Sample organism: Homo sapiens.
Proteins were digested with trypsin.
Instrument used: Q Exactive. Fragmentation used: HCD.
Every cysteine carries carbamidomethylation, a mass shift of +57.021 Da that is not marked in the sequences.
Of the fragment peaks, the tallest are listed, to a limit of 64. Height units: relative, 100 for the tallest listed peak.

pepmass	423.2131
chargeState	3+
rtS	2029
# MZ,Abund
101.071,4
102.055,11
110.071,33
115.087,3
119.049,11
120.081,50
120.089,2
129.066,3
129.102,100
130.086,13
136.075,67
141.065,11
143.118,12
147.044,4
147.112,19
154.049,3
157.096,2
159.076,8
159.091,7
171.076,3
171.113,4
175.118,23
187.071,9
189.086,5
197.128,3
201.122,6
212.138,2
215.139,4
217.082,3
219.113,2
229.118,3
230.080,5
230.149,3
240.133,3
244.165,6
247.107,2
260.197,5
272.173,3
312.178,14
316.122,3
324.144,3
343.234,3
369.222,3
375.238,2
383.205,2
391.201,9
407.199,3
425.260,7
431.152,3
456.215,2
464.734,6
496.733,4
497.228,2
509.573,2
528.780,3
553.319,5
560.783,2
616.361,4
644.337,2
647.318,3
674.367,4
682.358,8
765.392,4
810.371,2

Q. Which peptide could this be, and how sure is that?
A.
* FKYM(+15.99)EQLHR [0.99]

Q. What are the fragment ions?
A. 136.075 is Y immonium, 120.081 is F immonium, 110.071 is H immonium, 175.118 is y1, 312.178 is y2, 102.055 is E immonium, 682.358 is y5, 425.260 is y3, 464.734 is y7-CH4SO 2+, 553.319 is y4, 496.733 is y7 2+, 101.071 is Q immonium, 528.780 is y8-CH4SO 2+, 560.783 is y8 2+

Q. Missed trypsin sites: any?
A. The enzyme failed to cut after K2, giving a count of 1.

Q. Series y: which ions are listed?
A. y1, y2, y3, y4, y5, y7 and y8.

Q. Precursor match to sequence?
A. Error -0.4 ppm vs. calculated m/z 423.2133.